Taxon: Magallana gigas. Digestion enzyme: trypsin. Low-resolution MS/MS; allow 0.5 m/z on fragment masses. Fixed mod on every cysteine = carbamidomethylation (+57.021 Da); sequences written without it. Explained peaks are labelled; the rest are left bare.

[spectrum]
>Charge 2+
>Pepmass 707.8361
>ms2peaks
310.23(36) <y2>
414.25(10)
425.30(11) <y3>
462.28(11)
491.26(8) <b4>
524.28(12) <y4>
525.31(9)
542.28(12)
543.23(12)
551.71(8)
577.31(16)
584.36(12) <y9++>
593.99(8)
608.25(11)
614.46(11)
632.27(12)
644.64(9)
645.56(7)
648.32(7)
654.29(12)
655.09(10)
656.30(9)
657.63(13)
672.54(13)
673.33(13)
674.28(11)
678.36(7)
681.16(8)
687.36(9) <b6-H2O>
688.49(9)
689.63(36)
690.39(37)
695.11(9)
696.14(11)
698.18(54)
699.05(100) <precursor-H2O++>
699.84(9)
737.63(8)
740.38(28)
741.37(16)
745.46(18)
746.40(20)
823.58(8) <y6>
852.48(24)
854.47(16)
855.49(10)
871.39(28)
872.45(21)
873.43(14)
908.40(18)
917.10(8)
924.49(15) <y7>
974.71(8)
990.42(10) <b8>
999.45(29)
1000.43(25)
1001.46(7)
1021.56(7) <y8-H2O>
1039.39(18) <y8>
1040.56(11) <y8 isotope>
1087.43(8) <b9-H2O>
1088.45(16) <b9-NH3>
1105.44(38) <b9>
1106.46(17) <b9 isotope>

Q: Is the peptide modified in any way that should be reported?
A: None to report.

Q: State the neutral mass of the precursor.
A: 1413.658 Da, obtained as 2 × (m/z − 1.00728).

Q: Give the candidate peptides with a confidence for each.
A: {"CSKDTLWVDYK": 0.99}